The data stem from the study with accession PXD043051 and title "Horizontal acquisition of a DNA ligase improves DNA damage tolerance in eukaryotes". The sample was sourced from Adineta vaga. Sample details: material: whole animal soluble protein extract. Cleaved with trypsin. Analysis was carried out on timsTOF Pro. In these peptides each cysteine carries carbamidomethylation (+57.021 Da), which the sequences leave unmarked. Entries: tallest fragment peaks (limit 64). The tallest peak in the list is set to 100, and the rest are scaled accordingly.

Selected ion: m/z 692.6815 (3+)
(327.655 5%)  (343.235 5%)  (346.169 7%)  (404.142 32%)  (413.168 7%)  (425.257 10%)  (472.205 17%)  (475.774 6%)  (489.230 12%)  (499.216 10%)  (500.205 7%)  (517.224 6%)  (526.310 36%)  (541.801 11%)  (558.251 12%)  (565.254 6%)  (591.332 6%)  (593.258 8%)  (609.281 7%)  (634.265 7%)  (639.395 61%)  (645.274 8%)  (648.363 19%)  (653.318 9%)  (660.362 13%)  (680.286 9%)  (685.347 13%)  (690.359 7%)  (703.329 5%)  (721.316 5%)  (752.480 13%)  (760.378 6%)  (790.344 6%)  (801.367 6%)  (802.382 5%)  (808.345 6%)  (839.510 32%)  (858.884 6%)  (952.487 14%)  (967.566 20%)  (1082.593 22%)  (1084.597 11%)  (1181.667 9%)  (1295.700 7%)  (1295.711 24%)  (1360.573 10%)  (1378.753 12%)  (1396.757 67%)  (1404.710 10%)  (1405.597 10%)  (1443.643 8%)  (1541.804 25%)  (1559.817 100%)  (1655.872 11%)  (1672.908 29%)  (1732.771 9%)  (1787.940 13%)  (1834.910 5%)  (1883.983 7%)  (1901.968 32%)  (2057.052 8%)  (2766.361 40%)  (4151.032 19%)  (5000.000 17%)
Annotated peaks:
| m/z | ion |
|---|---|
| 425.257 | y3 +HLR |
| 526.310 | y4 +T |
| 639.395 | y5 +I |
| 752.480 | y6 +I |
| 839.510 | y7 +S |
| 967.566 | y8 +Q |
| 1082.593 | y9 +D |
| 541.801 | y9^2+ |
| 1181.667 | y10 +V |
| 591.332 | y10^2+ |
| 1295.711 | y11 +N |
| 648.363 | y11^2+ |
| 1396.757 | y12 +T |
| 1559.817 | y13 +Y |
| 1672.908 | y14 +L |
| 1787.940 | y15 +D |
| 1901.968 | y16 +N |
| 404.142 | b4 |
| 517.224 | b5 +L |
| 680.286 | b6 +Y |
| 475.774 | y8-17^2+ |
| 1378.753 | y12-18 |
| 690.359 | y12-17^2+ |
| 1541.804 | y13-18 |
| 1655.872 | y14-17 |
| 1883.983 | y16-18 |
| 499.216 | b5-18 |
| 500.205 | b5-17 |
| 489.230 | a5 |
Sequence: SSNDLYTNVDQSIITHLR
Certainty: 0.99
Molecular formula: C88H142N26O32; Monoisotopic mass: 2075.0283 Da; Precursor error: -2.7 ppm; Share of listed intensity explained: 66%; Backbone bonds with an ion: 14 of 17; Precursor neutral mass: 2075.023 Da; Residues whose order the peaks leave open: H16-R18